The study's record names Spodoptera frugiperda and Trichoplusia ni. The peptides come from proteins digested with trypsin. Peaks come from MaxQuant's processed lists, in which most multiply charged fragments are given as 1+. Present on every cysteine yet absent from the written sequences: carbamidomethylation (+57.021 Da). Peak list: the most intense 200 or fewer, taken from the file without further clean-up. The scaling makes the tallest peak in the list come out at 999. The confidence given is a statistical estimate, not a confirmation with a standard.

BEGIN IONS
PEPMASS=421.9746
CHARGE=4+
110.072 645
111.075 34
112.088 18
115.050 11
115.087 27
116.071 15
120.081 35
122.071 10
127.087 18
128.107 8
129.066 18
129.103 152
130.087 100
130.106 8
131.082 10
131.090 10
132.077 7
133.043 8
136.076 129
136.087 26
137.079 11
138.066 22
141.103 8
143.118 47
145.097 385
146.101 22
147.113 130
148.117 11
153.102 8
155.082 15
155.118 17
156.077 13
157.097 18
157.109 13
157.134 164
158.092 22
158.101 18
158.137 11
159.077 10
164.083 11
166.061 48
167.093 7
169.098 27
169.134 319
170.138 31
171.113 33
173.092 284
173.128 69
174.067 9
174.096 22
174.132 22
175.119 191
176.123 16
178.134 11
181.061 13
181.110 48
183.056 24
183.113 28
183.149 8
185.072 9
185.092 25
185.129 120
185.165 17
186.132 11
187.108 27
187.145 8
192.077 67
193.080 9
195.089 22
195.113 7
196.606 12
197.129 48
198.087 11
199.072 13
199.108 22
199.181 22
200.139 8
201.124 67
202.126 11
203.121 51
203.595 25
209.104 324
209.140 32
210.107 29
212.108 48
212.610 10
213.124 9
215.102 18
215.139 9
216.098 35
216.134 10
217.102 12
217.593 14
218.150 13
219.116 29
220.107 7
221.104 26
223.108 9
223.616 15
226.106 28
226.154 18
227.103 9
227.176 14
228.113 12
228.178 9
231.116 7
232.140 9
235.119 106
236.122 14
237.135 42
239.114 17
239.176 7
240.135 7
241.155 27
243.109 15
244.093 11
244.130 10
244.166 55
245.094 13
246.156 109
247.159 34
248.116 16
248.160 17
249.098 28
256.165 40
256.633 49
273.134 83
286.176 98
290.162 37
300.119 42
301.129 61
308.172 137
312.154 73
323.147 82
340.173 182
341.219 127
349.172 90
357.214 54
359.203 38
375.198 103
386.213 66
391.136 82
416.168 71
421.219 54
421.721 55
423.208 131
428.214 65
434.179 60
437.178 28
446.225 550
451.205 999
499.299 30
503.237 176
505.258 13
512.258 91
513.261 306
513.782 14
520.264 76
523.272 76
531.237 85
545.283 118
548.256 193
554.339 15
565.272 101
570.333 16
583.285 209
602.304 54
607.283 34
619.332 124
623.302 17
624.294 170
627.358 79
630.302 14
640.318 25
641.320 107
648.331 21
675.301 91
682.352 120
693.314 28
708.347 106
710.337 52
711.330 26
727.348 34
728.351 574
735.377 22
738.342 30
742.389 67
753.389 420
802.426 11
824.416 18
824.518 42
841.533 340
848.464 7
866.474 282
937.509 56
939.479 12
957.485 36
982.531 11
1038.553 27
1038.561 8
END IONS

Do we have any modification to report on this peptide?
No, there is none to report.

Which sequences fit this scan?
AHGGQPVTAIAVHPSDK
Certainty: 99%

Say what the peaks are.
  110.072 imm(H)
  111.075 imm(H) M+1
  129.103 y_1-H2O
  130.087 y_1-NH3
  130.106 y_1-H2O M+1
  131.090 y_1-NH3 M+1
  147.113 y_1
  148.117 y_1 M+1
  181.110 a_2
  209.104 b_2
  210.107 b_2 M+1
  215.102 y_4-NH3++
  217.593 b_5-NH3++
  223.616 y_4++
  226.106 b_5++
  243.109 internal GGQ
  244.130 y_2-H2O
  248.116 b_3-H2O
  256.165 internal AIA
  286.176 internal TAI
  300.119 internal PSD
  308.172 internal AVH
  323.147 b_4
  349.172 y_3
  357.214 internal TAIA
  421.219 internal VHPS
  423.208 a_5
  428.214 y_4-H2O
  434.179 b_5-NH3
  437.178 internal HPSD
  446.225 y_4
  451.205 b_5
  520.264 a_6
  531.237 b_6-NH3
  548.256 b_6
  565.272 y_5-H2O
  583.285 y_5
  630.302 b_7-NH3
  682.352 y_6
  735.377 y_7-H2O
  753.389 y_7
  848.464 y_8-H2O
  866.474 y_8
  937.509 y_9
  1038.553 y_10

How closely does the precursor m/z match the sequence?
The calculated m/z comes out at 421.9746, for an error of 0.0 ppm.

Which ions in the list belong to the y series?
y1, y3, y4, y5, y6, y7, y8, y9 and y10.

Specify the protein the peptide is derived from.
P21-activated protein kinase-interacting protein 1-like (LOC118272818, A0A9R0D9D6, Spodoptera frugiperda), residues 118 to 134 (not unique: other genes encoding it, 2).

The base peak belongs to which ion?
m/z 451.205 is due to b_5, that is, the first 5 residues (AHGGQ), charge 1+.